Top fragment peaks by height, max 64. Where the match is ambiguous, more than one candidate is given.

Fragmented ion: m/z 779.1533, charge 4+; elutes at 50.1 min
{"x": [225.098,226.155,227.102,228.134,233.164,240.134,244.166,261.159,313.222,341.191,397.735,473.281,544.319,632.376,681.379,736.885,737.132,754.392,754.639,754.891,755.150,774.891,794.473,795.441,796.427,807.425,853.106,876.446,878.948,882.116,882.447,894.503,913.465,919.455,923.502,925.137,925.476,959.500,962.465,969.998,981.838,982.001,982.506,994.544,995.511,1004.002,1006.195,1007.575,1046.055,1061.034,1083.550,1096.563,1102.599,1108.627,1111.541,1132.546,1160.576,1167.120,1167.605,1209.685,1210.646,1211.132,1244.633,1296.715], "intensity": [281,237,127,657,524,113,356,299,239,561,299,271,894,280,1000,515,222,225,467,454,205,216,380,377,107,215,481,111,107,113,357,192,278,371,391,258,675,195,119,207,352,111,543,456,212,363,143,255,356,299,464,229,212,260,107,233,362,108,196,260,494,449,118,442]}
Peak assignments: 473.281 y4 | 544.319 y5 +A | 681.379 y6 +H | 341.191 y6²⁺ | 794.473 y7 +L | 397.735 y7²⁺ | 923.502 y8 +E | 994.544 y9 +A | 925.476 y16²⁺ | 1046.055 y18²⁺ +QI | 1102.599 y19²⁺ +L | 1167.120 y20²⁺ +E | 1210.646 y21²⁺ +S | 807.425 y21³⁺ | 853.106 y22³⁺ +H | 882.116 y23³⁺ +S | 925.137 y24³⁺ +E | 981.838 y26³⁺ +GI | 228.134 b3 +VAG | 754.392 b14²⁺ | 882.447 b16²⁺ +QQ | 1004.002 b18²⁺ +NE | 1160.576 b21²⁺ +LAE | 774.891 prec-NH3⁴⁺ | 225.098 int(SH)
Ranked matches:
#1 VAGIESHSELQISRQQNELAELHANLAR (99%)
Molecular formula: C131H217N43O45; Calculated mass: 3112.6014 Da; Precursor error: -5.5 ppm; Explained intensity: 49%; Protein's organism: Homo sapiens; Neutral mass: 3112.584 Da

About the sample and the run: The sample was taken from Homo sapiens. Recorded for this sample: clinical group: rheumatoid arthritis; material: CD14+ monocytes; method: LC-MS/MS Q Exactive. The protease used was trypsin. Which fragmentation method? HCD.